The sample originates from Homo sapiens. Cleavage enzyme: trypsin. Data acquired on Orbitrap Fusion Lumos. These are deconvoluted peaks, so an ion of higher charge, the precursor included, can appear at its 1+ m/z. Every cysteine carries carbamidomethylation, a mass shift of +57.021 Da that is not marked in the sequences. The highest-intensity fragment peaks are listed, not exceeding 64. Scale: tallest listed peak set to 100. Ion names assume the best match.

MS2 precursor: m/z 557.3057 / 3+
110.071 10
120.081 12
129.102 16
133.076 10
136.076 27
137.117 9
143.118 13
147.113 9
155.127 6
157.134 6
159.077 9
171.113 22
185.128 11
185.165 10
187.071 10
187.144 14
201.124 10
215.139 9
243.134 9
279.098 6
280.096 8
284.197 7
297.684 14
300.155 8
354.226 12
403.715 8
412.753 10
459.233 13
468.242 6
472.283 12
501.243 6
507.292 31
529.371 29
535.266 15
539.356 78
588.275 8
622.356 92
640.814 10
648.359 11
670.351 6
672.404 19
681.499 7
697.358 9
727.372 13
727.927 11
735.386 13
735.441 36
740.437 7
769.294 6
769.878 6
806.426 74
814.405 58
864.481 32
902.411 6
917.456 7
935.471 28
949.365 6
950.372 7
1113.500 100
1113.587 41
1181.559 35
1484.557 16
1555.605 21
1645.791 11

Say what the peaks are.
y1 +K(+8): 155.127
y4 +NHE: 535.266
y5 +I: 648.359
y6 +S: 735.386
y7 +A: 806.426
y7^2: 403.715
y8 +E: 935.471
y8^2: 468.242
b2 +AI: 185.128
b6: 622.356
b7 +I: 735.441
b8 +E: 864.481
y1-H2O: 137.117
y8-H2O: 917.456
y8-H2O^2: 459.233
a2: 157.134
Imm-H: 110.071

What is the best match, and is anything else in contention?
AIR(+10)DGVIEASINHEK(+8) (prob. 99%)

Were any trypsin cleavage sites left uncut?
None present.

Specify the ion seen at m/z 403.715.
The signal at m/z 403.715 is annotated y7^2: the last 7 residues (ASINHEK), charge 2+.

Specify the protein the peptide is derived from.
26S proteasome non-ATPase regulatory subunit 3 (PSMD3, O43242), residues 441 to 455.

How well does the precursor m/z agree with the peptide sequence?
The mass error is +2.3 ppm, as the calculated m/z is 557.3044.